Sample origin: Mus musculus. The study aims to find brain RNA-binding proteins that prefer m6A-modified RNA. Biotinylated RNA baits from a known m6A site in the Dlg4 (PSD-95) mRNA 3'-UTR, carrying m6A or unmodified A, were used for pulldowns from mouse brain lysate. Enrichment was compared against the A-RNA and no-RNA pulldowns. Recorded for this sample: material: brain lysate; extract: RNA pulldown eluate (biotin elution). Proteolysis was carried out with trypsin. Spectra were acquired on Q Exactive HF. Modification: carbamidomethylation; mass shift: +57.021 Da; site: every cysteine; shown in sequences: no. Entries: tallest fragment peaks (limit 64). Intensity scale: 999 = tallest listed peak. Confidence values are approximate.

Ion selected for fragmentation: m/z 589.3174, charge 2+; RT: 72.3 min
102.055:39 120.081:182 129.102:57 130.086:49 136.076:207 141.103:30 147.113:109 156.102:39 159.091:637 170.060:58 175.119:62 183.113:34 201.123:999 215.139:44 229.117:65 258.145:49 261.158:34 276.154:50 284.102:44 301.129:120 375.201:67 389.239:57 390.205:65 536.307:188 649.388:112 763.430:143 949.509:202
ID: DIWNIFLEK
Chance of being right: 99%
Runners-up: none in contention
Mods: none
Precursor error: +2.0 ppm
Matched intensity: 84%
Peak labels:
102.055 39 immonium E
120.081 182 immonium F
129.102 57 y_1-H2O
130.086 49 y_1-NH3
136.076 207 none
141.103 30 none
147.113 109 y_1
156.102 39 none
159.091 637 immonium W
170.060 58 none
175.119 62 none
183.113 34 none
201.123 999 a_2
215.139 44 none
229.117 65 b_2
258.145 49 y_2-H2O
261.158 34 internal-IF
276.154 50 y_2
284.102 44 none
301.129 120 internal-WN
375.201 67 internal-NIF
389.239 57 y_3
390.205 65 none
536.307 188 y_4
649.388 112 y_5
763.430 143 y_6
949.509 202 y_7